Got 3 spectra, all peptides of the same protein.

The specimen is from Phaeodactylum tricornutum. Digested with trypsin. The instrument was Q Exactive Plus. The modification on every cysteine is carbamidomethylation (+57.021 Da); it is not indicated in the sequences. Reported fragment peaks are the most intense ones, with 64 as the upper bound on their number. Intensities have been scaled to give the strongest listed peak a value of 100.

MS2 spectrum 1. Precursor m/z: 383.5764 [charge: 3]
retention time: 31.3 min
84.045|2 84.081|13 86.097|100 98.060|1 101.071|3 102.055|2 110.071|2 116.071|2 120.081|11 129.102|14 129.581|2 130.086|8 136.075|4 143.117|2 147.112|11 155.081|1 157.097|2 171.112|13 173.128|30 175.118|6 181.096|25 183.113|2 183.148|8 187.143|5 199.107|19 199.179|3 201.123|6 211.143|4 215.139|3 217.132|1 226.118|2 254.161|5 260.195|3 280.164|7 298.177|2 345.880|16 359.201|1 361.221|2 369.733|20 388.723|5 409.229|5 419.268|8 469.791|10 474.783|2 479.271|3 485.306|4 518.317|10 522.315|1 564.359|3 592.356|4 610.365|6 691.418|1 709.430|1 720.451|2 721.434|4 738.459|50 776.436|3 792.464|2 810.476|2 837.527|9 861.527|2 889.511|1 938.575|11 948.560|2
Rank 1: LPTVPRPQLK
Reliability: very high
Annotation: imm(L/I) (86.097) | y6 (738.459) | internal TV-CO (173.128) | internal PT-H2O (181.096) | y6²⁺ (369.733) | internal PT (199.107) | y9³⁺ (345.880) | y1-H2O (129.102) | internal PT-CO (171.112) | imm(K-NH3) (84.081) | y8 (938.575) | y1 (147.112) | y9²⁺ (518.317) | y8²⁺ (469.791) | y7 (837.527) | y1-NH3 (130.086) | y7²⁺ (419.268) | a2 (183.148) | internal PTV-H2O (280.164) | internal TV (201.123) | internal PR (254.161) | y6-NH3 (721.434) | y4 (485.306) | internal PRPQL (592.356) | b2 (211.143) | internal PRPQ (479.271) | y2 (260.195) | imm(Q) (101.071) | imm(Q-NH3) (84.045) | internal PQ (226.118) | internal PTV (298.177) | y6-NH3²⁺ (361.221) | internal TV-H2O (183.113)

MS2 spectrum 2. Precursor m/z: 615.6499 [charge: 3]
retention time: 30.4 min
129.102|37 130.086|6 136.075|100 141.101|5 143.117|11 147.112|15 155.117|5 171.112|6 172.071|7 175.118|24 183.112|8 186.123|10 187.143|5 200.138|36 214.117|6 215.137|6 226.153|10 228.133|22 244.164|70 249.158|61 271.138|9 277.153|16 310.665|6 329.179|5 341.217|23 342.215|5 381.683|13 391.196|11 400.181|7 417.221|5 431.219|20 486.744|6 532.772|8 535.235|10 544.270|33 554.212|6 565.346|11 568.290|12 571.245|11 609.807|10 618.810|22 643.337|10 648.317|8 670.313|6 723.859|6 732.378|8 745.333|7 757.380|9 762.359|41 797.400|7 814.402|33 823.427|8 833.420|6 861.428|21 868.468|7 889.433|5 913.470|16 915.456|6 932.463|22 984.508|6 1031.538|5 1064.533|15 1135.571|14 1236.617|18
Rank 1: KVM[Oxidation]CLNVAVGNVGQDPK
Reliability: very high
Annotation: y2 (244.164) | b6 (762.359) | y1-H2O (129.102) | y5 (544.270) | y8 (814.402) | b8 (932.463) | internal AVG (228.133) | b7 (861.428) | b7²⁺ (431.219) | y9 (913.470) | y1 (147.112) | b6²⁺ (381.683) | y2-H2O (226.153) | b4 (535.235) | y6 (643.337) | y7 (757.380) | internal VGN (271.138) | b5 (648.317) | internal VGQD (400.181) | b6-NH3 (745.333) | b8-CH4SO (868.468) | y1-NH3 (130.086) | y10 (984.508) | b9 (1031.538)

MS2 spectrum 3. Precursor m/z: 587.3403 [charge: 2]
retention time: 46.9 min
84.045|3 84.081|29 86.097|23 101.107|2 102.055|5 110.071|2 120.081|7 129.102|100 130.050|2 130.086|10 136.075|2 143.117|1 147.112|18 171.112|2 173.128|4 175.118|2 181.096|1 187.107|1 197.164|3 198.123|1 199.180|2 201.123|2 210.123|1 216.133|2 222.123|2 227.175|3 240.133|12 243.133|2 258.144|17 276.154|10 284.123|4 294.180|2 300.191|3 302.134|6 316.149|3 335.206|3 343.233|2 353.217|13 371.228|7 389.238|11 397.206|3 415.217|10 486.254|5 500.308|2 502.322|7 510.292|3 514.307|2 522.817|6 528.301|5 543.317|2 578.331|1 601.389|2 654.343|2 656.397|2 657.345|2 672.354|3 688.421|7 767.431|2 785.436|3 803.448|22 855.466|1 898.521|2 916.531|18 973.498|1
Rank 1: [Acetyl]-SKLDSVLLEK
Reliability: very high
Annotation: y1-H2O (129.102) | imm(K-NH3) (84.081) | imm(L/I) (86.097) | y7 (803.448) | y1 (147.112) | y8 (916.531) | b2 (258.144) | b3-H2O (353.217) | b2-H2O (240.133) | y3 (389.238) | y1-NH3 (130.086) | y2 (276.154) | internal LDSV (415.217) | y4 (502.322) | b3 (371.228) | y6 (688.421) | internal DSV (302.134) | y9²⁺ (522.817) | a1 (102.055) | b4 (486.254) | internal DSV-H2O (284.123) | internal SVL (300.191) | b7 (785.436) | internal LDS (316.149) | b6 (672.354) | internal LL (227.175) | imm(E-H2O) (84.045) | a3 (343.233) | b8 (898.521) | internal LE (243.133) | b6-H2O (654.343) | y9-NH3²⁺ (514.307) | y5 (601.389) | b7-H2O (767.431) | b1 (130.050) | imm(K) (101.107) | internal LL-CO (199.180) | prec-H2O²⁺ (578.331) | internal SV (187.107)

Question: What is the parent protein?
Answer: Ribosomal protein (PTTT1_LOCUS25626, A0A8J9X2Z5).

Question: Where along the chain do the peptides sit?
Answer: SKLDSVLLEK (2-11), LPTVPRPQLK (66-75), KVMCLNVAVGNVGQDPK (172-188).

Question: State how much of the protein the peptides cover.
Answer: Sequence coverage is 16% (37 of 229 residues).